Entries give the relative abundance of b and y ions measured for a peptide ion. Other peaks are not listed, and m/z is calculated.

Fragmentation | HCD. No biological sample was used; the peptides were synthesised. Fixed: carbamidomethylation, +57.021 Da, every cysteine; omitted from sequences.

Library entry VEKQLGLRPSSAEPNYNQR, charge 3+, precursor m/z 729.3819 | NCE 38
175.119, 3625 y1
229.118, 1600 b2
303.178, 839 y2
396.193, 930 y6++
417.220, 805 y3
485.272, 1467 b4
580.284, 961 y4
694.327, 1716 y5
766.384, 491 y13++
791.379, 8379 y6
794.895, 6377 y14++
851.437, 10000 y15++
915.466, 6831 y16++
920.422, 541 y7
979.514, 4280 y17++
991.459, 590 y8
1044.035, 1121 y18++
1078.491, 777 y9
1262.576, 3994 y11

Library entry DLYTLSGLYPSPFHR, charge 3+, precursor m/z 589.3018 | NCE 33
175.119, 1461 y1
229.118, 1906 b2
278.653, 515 y4++
312.178, 220 y2
322.169, 157 y5++
370.696, 1353 y6++
392.182, 297 b3
452.227, 660 y7++
459.246, 292 y3
493.229, 316 b4
537.280, 66 y9++
556.299, 2250 y4
580.796, 325 y10++
637.338, 231 y11++
643.331, 1143 y5
687.862, 198 y12++
693.345, 59 b6
740.384, 10000 y6
750.367, 58 b7
769.394, 54 y13++
903.447, 2593 y7
1016.531, 394 y8
1073.553, 884 y9
1160.585, 1271 y10
1273.669, 223 y11

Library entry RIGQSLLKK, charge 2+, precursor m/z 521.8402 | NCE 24
147.113, 4731 y1
275.208, 2024 y2
388.292, 566 y3
448.787, 931 b8++
655.389, 2147 b6
768.473, 10000 b7
896.568, 8462 b8

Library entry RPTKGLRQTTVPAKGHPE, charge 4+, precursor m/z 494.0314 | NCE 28
148.060, 221 y1
245.113, 6343 y2
254.161, 125 b2
284.148, 175 y5++
346.877, 75 b9+++
368.193, 7461 y7++
380.560, 1136 b10+++
382.172, 184 y3
405.259, 194 b7++
413.582, 357 b11+++
417.727, 135 y8++
439.194, 667 y4
519.812, 224 b9++
531.318, 84 b15+++
567.289, 1149 y5
570.336, 4331 b10++
577.004, 10000 b16+++
619.870, 8013 b11++
638.326, 1190 y6
703.915, 753 b13++
735.378, 4070 y7
745.907, 96 y14++
767.962, 221 b14++
796.473, 82 b15++
834.447, 83 y8

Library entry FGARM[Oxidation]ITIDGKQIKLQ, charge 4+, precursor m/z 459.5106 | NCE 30
147.076, 4453 y1
205.097, 1198 b2
260.160, 2223 y2
290.139, 793 b5++
315.203, 249 y5++
346.681, 365 b6++
379.250, 606 y6++
388.255, 2097 y3
397.205, 890 b7++
407.761, 5049 y7++
465.274, 1582 y8++
501.340, 2324 y4
511.260, 245 b9++
520.636, 420 y13+++
521.816, 1176 y9++
544.315, 1721 y14+++
563.322, 10000 y15+++
563.655, 8281 b15+++
572.340, 1334 y10++
579.271, 677 b5
629.398, 2384 y5
667.848, 251 b12++
692.355, 912 b6
793.403, 671 b7
814.515, 590 y7
929.541, 912 y8

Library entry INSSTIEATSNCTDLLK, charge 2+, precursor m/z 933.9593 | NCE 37
147.113, 2734 y1
228.134, 10000 b2
260.197, 1305 y2
315.166, 2754 b3
373.281, 2086 y3
488.308, 1493 y4
589.356, 2454 y5
749.386, 1313 y6
863.429, 1102 y7
950.461, 2275 y8
1051.509, 3792 y9
1122.546, 4473 y10
1251.589, 4197 y11
1364.673, 930 y12

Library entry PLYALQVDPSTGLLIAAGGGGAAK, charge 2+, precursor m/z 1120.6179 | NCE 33
147.113, 456 y1
211.144, 5596 b2
218.150, 930 y2
346.208, 878 y4
374.207, 6958 b3
403.230, 718 y5
445.245, 9429 b4
460.251, 982 y6
517.273, 3010 y7
558.329, 3735 b5
588.310, 3401 y8
659.347, 5142 y9
686.387, 3899 b6
772.431, 2112 y10
785.456, 2139 b7
885.515, 1309 y11
900.483, 1991 b8
1055.621, 1349 y13
1156.668, 641 y14
1243.700, 963 y15
1340.753, 10000 y16
1455.780, 3423 y17
1554.849, 1882 y18
1682.907, 516 y19
1795.991, 539 y20

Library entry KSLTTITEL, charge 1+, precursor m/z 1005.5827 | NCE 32
430.266, 3457 b4
531.314, 4092 b5
644.398, 10000 b6
745.445, 3779 b7
874.488, 5806 b8

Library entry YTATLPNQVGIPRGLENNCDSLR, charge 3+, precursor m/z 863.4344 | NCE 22
265.118, 493 b2
437.203, 510 b4
550.287, 1329 b5
715.844, 705 y12++
772.386, 104 y13++
800.897, 771 y14++
850.431, 245 y15++
914.460, 226 y16++
971.482, 202 y17++
988.510, 149 b9
1020.008, 10000 y18++
1076.550, 841 y19++
1127.074, 732 y20++
1158.615, 96 b11
1162.592, 854 y21++